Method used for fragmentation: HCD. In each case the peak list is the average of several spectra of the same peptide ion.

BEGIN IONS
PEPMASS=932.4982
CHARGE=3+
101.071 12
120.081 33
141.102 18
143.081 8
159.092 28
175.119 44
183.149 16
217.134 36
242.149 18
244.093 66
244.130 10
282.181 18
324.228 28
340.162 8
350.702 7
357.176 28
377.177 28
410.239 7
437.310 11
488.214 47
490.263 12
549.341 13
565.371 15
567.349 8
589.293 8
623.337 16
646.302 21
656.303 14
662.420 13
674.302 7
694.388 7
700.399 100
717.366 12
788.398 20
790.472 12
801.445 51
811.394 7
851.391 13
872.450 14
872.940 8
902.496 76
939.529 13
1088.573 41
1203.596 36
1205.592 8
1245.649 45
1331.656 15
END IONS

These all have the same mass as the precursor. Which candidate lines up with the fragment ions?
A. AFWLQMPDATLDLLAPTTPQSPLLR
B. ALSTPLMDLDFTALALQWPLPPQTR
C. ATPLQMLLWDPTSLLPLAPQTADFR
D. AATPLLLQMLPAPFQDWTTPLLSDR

D: AATPLLLQMLPAPFQDWTTPLLSDR.

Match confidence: 99%
Fragment assignments: y1 175.12; y3 377.18; y4 490.26; y6 700.40; y6++ 350.70; y7 801.45; y8 902.50; y9 1088.57; y10 1203.60; y11 1331.66; y13++ 788.40; y15++ 872.45; b2 143.08; b3 244.13; b6 567.35; b9 939.53; b6-H2O 549.34; b7-H2O 662.42; b8-H2O 790.47; internal LQ 242.15; internal QD 244.09; internal LPA 282.18; internal PLL 324.23; internal PLLL 437.31; internal PFQD 488.21; internal PLLLQ 565.37; internal PAPFQD 656.30; internal PFQDW 674.30; imm(Q) 101.07; imm(F) 120.08; imm(W) 159.09; y15++ M+1 872.94